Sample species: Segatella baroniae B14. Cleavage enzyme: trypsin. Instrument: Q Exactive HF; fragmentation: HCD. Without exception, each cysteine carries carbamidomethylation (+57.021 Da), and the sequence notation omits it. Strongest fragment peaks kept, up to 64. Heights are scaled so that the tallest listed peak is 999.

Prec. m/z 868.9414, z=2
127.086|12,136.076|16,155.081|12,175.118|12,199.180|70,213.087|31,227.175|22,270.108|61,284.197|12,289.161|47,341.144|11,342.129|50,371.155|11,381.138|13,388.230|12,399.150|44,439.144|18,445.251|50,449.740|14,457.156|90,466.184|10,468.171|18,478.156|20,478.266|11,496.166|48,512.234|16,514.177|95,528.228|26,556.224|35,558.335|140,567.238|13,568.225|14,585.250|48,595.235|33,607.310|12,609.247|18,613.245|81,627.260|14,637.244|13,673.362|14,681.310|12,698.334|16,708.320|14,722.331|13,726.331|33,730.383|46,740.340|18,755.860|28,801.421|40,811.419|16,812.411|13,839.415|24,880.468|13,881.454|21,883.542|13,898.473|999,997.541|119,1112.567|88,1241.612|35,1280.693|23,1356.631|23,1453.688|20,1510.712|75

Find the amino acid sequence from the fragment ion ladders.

From precursor m/z 868.9414 and charge 2+, the neutral mass comes to 1735.868 Da.

y-ion ladder, read starting at the C-terminus, from H2O plus a proton (19.018):
y1 175.118: +156.100 = R
y(n) 289.161: +114.043 = a mass that would fit N, or G + G
y(n) 388.230: +99.069 = V
y(n) 445.251: +57.021 = G
y(n) 558.335: +113.084 = L/I
y(n) 673.362: +115.027 = D
y(n) 730.383: +57.021 = G
y(n) 801.421: +71.038 = A
y(n) 898.473: +97.052 = P
y(n) 997.541: +99.068 = V
y(n) 1112.567: +115.026 = D
y(n) 1241.612: +129.045 = E
y(n) 1356.631: +115.019 = D
y(n) 1453.688: +97.057 = P
y(n) 1510.712: +57.024 = G
From the last y ion to the whole peptide (MH+): 226.16 = a mass that would fit L/I + L/I

b ladder (N-terminus first), start = proton (1.007):
b2 227.175: +226.168 = a mass that would fit L/I + L/I
b3 284.197: +57.022 = G
b(n) 740.340: +456.143 = a stretch of undetermined residues
b(n) 839.415: +99.075 = V

Reading, N- to C-terminus: [gap 226.168]GPDEDVPAGDLGV[gap 114.043]R (unresolved stretches are given as masses). L stands for leucine or isoleucine, which have the same mass.

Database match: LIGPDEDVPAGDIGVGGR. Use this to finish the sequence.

The gap of 226.168 is LI, calculated 226.168.
The gap of 114.043 is GG, calculated 114.043.
Calculated mass 1735.874 Da; observed 1735.868 Da.

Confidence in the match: 99%
Matched peaks: y1+ at 175.118, y3+ at 289.161, y4+ at 388.230, y5+ at 445.251, y6+ at 558.335, y7+ at 673.362, y8+ at 730.383, y9+ at 801.421, y10+ at 898.473, y10++ at 449.740, y11+ at 997.541, y12+ at 1112.567, y13+ at 1241.612, y14+ at 1356.631, y15+ at 1453.688, y16+ at 1510.712, y16++ at 755.860, b2+ at 227.175, b3+ at 284.197, b7+ at 740.340, b8+ at 839.415, y10-H2O+ at 880.468, y10-NH3+ at 881.454, b5-H2O+ at 478.266, b6-H2O+ at 607.310, b7-H2O+ at 722.331, a2+ at 199.180, a8+ at 811.419, internal GP-CO at 127.086, internal GP at 155.081, internal PD at 213.087, internal GPD at 270.108, internal PAGD at 341.144, internal PDE at 342.129, internal GPDE at 399.150, internal PDED at 457.156, internal PDEDV at 556.224